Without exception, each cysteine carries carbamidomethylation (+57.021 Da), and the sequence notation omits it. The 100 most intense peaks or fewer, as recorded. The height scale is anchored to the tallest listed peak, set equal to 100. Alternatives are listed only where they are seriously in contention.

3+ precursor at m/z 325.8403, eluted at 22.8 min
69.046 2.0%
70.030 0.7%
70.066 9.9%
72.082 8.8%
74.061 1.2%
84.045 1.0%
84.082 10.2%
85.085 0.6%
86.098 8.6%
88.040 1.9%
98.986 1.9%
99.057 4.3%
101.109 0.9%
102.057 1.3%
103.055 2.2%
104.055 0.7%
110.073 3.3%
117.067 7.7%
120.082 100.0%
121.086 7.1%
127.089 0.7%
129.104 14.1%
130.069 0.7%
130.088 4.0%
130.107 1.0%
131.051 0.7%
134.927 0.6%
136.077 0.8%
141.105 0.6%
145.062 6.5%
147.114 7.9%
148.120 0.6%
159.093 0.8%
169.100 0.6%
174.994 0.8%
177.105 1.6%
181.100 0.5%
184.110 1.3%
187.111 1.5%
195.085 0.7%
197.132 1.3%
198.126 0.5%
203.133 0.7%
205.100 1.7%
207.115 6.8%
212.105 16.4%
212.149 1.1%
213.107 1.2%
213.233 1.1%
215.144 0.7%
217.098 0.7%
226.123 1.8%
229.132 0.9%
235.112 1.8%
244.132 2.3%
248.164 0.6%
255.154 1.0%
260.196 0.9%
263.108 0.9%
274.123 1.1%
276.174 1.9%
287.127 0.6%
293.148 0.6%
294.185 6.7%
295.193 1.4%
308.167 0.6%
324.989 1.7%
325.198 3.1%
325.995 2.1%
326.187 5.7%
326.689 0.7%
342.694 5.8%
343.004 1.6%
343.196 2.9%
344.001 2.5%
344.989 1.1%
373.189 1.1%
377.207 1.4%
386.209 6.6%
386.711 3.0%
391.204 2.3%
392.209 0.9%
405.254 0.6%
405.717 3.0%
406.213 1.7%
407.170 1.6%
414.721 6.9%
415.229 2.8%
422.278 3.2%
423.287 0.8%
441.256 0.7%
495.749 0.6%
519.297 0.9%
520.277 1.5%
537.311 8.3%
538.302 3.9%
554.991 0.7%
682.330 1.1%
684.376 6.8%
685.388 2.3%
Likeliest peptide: FGSFDKFK
How sure: 99%
Calculated mass: 974.4862 Da
Precursor error: +13.2 ppm
Share of listed intensity explained: 67%
From protein: Superoxide dismutase [Mn], mitochondrial (SOD2, P04179)
Position in protein: 125-132
Neutral mass: 974.499 Da
Termini: one end was not made by the enzyme
Order not fixed by the main ion series: none
Annotated peaks: 120.082 is imm(F), 129.104 is y1-H2O, 84.082 is imm(K-NH3), 537.311 is y4, 147.114 is y1, 117.067 is internal GS-CO, 121.086 is imm(F) 13C, 414.721 is y7²⁺, 684.376 is y5, 207.115 is internal SF-CO, 294.185 is y2, 386.209 is y6²⁺, 145.062 is internal GS, 342.694 is y5²⁺, 130.088 is y1-NH3, 422.278 is y3, 386.711 is y6²⁺ 13C, 405.717 is y7-H2O²⁺, 343.196 is y5²⁺ 13C, 391.204 is internal FDK, 244.132 is internal DK, 276.174 is y2-H2O, 88.040 is imm(D), 235.112 is internal SF, 406.213 is y7-NH3²⁺, 205.100 is b2, 177.105 is a2, 520.277 is y4-NH3, 377.207 is y6-H2O²⁺, 74.061 is y1²⁺, 682.330 is b6, 274.123 is b3-H2O, 130.107 is y1-H2O 13C, 263.108 is internal FD, 101.109 is imm(K), 392.209 is internal FDK 13C, 519.297 is y4-H2O, 217.098 is internal SF-H2O, 203.133 is y3-NH3²⁺, 148.120 is y1 13C, 405.254 is y3-NH3, 85.085 is imm(K-NH3) 13C

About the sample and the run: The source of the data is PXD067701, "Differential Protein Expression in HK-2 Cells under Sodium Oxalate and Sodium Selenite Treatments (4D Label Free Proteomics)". This one is from Homo sapiens. The sample: strain: HK-2; material: cells; treatment: sodium oxalate. Cleavage enzyme: trypsin. The peptide ions were fragmented by HCD; the mass spectrometer was Q Exactive.